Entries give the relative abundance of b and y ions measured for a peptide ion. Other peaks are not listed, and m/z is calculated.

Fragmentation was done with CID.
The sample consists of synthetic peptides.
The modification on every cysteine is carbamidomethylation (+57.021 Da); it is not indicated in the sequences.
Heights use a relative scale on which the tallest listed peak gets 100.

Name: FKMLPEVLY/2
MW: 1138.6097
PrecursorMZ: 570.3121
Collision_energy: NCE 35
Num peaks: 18
182.081 14 y1
260.651 3 b4^2
276.171 5 b2
295.165 15 y2
373.699 6 b6^2
394.234 2 y3
407.211 2 b3
423.233 8 b7^2
479.775 39 b8^2
520.295 95 b4
523.276 3 y4
617.348 2 b5
620.329 100 y5
733.413 3 y6
746.391 4 b6
845.459 31 b7
864.454 5 y7
958.543 45 b8

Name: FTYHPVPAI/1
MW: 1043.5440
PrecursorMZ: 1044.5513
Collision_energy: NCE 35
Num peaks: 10
300.192 3 y3
412.187 1 b3
496.313 7 y5
549.246 41 b4
633.372 7 y6
646.298 9 b5
745.367 100 b6
796.435 2 y7
842.420 2 b7
913.457 18 b8

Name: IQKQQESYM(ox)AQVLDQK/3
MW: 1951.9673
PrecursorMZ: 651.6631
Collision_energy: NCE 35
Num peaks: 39
242.150 13 b2
275.171 18 y2
313.685 2 b5^2
365.708 1 y6^2
370.245 2 b3
378.206 4 b6^2
390.198 31 y3
401.227 2 y7^2
421.722 3 b7^2
474.745 10 y8^2
498.303 8 b4
503.282 41 y4
556.276 17 y9^2
576.771 14 b9^2
599.792 11 y10^2
602.351 31 y5
612.290 16 b10^2
626.362 11 b5
664.314 2 y11^2
676.319 13 b11^2
725.853 29 b12^2
728.343 9 y12^2
730.409 20 y6
755.405 14 b6
782.395 28 b13^2
792.372 7 y13^2
801.446 44 y7
839.909 59 b14^2
842.437 8 b7
856.420 100 y14^2
903.938 10 b15^2
920.449 17 y15^2
948.482 22 y8
1005.500 8 b8
1111.545 5 y9
1152.535 2 b9
1198.577 5 y10
1223.573 2 b10
1327.620 1 y11

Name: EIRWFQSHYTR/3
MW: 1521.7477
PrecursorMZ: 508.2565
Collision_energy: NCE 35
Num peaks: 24
175.119 7 y1
276.167 19 y2
288.648 30 y4^2
332.164 23 y5^2
366.695 7 b5^2
396.193 5 y6^2
399.235 7 b3
430.724 5 b6^2
439.230 100 y3
469.728 9 y7^2
474.240 5 b7^2
542.770 21 b8^2
562.767 9 y8^2
576.289 56 y4
585.314 7 b4
624.301 12 b9^2
640.818 33 y9^2
663.321 77 y5
674.825 7 b10^2
697.360 7 y10^2
732.383 21 b5
791.379 9 y6
860.441 16 b6
947.473 14 b7

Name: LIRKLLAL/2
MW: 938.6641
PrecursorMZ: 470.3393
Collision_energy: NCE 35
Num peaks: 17
203.139 20 y2
227.175 11 b2
312.731 4 b5^2
316.223 2 y3
357.255 6 y6^2
369.273 23 b6^2
383.277 10 b3
404.792 100 b7^2
413.797 85 y7^2
429.307 1 y4
511.371 15 b4
557.402 4 y5
624.456 28 b5
713.503 10 y6
737.540 45 b6
808.577 11 b7
826.587 4 y7

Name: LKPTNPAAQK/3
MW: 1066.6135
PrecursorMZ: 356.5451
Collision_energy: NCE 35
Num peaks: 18
147.113 3 y1
242.186 6 b2
257.653 100 y5^2
275.171 2 y2
277.668 21 b5^2
314.674 3 y6^2
326.195 13 b6^2
339.239 19 b3
346.208 41 y3
361.713 4 b7^2
397.232 2 b8^2
413.725 27 y8^2
417.246 11 y4
440.287 3 b4
461.261 2 b9^2
477.772 8 y9^2
514.298 35 y5
554.330 18 b5

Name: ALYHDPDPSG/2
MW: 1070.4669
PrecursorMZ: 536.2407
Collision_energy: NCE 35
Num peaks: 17
185.128 10 b2
260.124 53 y3
375.151 3 y4
406.682 1 b7^2
444.180 4 y8^2
455.209 27 b8^2
472.204 14 y5
485.251 12 b4
498.725 93 b9^2
500.722 4 y9^2
587.231 3 y6
600.278 22 b5
697.330 3 b6
724.290 3 y7
812.357 100 b7
887.353 18 y8
909.410 4 b8

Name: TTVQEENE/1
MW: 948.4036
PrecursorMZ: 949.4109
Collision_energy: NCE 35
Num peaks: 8
391.146 2 y3
430.230 10 b4
520.189 25 y4
559.272 34 b5
648.247 49 y5
688.315 69 b6
747.316 36 y6
802.358 100 b7

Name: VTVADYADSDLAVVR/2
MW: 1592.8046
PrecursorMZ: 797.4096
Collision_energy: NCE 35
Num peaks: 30
274.187 20 y2
371.229 13 b4
373.256 27 y3
437.735 20 y8^2
444.293 27 y4
473.254 20 y9^2
486.256 20 b5
554.785 20 y10^2
557.377 27 y5
612.299 13 y11^2
647.817 13 y12^2
649.319 33 b6
672.404 33 y6
697.352 40 y13^2
720.356 47 b7
747.875 47 y14^2
759.436 67 y7
835.383 20 b8
874.463 100 y8
922.415 13 b9
945.500 87 y9
1037.442 20 b10
1108.563 60 y10
1150.526 20 b11
1221.563 27 b12
1223.590 53 y11
1294.627 47 y12
1320.632 13 b13
1393.696 13 y13
1419.700 27 b14

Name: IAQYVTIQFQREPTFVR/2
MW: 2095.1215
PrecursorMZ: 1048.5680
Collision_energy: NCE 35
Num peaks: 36
313.187 2 b3
421.256 4 y3
476.250 7 b4
575.319 8 b5
590.317 3 y9^2
619.356 100 y5
674.872 1 b11^2
676.366 3 b6
710.888 7 y11^2
739.394 1 b12^2
748.399 21 y6
761.412 6 y12^2
787.920 1 b13^2
810.946 5 y13^2
838.444 3 b14^2
892.478 12 y14^2
904.500 3 y7
911.978 2 b15^2
917.509 5 b8
956.507 7 y15^2
961.512 4 b16^2
992.026 2 y16^2
1032.558 5 y8
1064.578 1 b9
1179.627 5 y9
1192.636 1 b10
1307.686 3 y10
1348.737 26 b11
1420.770 2 y11
1477.780 98 b12
1521.817 3 y12
1620.886 2 y13
1675.880 4 b14
1783.949 1 y14
1822.949 5 b15
1922.017 28 b16

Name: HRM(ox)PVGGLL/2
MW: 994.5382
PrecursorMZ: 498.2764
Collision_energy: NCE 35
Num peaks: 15
245.186 4 y2
294.167 12 b2
319.166 6 b5^2
347.676 5 b6^2
359.229 3 y4
376.187 23 b7^2
432.729 100 b8^2
441.203 7 b3
555.350 9 y6
637.324 14 b5
694.345 3 b6
702.385 6 y7
751.367 9 b7
858.487 4 y8
864.451 5 b8

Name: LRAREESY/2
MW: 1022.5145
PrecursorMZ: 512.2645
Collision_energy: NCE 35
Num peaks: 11
182.081 22 y1
249.169 13 b4^2
269.113 17 y2
270.192 9 b2
313.690 30 b5^2
378.212 100 b6^2
421.728 57 b7^2
455.723 13 y7^2
497.331 22 b4
754.337 39 y6
755.416 13 b6